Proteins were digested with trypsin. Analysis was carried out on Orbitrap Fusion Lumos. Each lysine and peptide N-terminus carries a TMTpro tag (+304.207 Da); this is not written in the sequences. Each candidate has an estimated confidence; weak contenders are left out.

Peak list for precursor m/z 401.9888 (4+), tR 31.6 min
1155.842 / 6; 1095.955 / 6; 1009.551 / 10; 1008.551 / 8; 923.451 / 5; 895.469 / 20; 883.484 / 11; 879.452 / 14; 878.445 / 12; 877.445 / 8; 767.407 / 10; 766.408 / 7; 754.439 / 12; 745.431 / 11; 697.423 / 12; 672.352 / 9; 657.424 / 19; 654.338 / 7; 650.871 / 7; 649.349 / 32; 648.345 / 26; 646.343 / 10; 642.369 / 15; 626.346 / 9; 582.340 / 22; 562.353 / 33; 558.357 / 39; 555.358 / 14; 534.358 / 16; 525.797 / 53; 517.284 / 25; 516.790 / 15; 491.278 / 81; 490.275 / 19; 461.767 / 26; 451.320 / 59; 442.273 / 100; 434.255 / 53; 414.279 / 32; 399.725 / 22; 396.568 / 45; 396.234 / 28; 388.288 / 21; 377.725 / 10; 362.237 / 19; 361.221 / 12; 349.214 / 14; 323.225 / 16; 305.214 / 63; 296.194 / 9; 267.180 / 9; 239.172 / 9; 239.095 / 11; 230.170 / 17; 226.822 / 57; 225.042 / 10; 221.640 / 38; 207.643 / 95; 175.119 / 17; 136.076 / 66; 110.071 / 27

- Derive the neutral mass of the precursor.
  Computed: 1603.926 Da. Method: (m/z − 1.00728) × 4.

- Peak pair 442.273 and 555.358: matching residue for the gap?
  Gap: 113.085 | Match: leucine or isoleucine (L/I) | Residue mass: 113.084

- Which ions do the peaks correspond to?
  - imm(H), 110.07
- y1, 175.12
- b1²⁺, 221.64
- y3³⁺, 226.82
- whole tag, 305.21
- b4²⁺, 399.73
- a1, 414.28
- b1, 442.27
- y5²⁺, 461.77
- y6-H2O²⁺, 516.79
- y6-NH3²⁺, 517.28
- y6²⁺, 525.80
- b2, 555.36
- y7²⁺, 582.34

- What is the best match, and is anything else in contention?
  1) HLQDEAKR (0.98)

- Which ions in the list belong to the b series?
  b1, b2 and b4.

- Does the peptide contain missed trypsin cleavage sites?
  After K7; 1 in total.

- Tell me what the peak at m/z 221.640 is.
  m/z 221.640 is due to b1²⁺, that is, the first residue (H), charge 2+.